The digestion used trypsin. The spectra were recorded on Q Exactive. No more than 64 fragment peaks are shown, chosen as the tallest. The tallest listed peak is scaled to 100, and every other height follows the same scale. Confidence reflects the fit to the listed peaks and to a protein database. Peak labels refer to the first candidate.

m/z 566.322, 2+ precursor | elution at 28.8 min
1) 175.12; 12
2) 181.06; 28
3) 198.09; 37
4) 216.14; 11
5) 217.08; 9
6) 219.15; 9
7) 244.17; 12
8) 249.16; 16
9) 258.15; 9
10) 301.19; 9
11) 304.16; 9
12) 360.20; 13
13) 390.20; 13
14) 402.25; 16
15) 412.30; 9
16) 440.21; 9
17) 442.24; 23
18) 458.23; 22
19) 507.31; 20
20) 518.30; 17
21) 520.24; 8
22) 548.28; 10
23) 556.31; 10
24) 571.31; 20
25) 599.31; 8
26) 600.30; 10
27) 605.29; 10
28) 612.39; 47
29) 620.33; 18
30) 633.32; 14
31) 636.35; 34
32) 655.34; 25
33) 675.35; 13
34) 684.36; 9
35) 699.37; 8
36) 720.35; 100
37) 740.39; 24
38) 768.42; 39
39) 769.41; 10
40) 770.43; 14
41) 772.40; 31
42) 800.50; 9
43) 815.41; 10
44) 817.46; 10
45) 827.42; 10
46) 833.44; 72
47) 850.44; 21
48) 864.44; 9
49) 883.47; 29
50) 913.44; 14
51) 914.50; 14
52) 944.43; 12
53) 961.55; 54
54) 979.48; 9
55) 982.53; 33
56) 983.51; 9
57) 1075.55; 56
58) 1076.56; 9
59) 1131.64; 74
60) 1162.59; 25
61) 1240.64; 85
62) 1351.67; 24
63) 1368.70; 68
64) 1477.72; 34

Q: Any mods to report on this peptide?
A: No modification to report.

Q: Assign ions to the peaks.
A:
m/z 175.12: y1
m/z 304.16: y2
m/z 520.24: y4
m/z 633.32: y5
m/z 720.35: y6
m/z 833.44: y7
m/z 961.55: y8
m/z 412.30: b4
m/z 1131.64: precursor

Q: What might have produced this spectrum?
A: {"GIKLSISEER": 0.99}

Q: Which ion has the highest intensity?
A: The ion y6 gives the peak at m/z 720.35; it corresponds to the last 6 residues (SISEER), charge 1+.

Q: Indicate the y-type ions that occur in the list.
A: y1, y2, y4, y5, y6, y7 and y8.

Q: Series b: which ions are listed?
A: b4.

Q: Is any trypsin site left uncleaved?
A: After K3; 1 in total.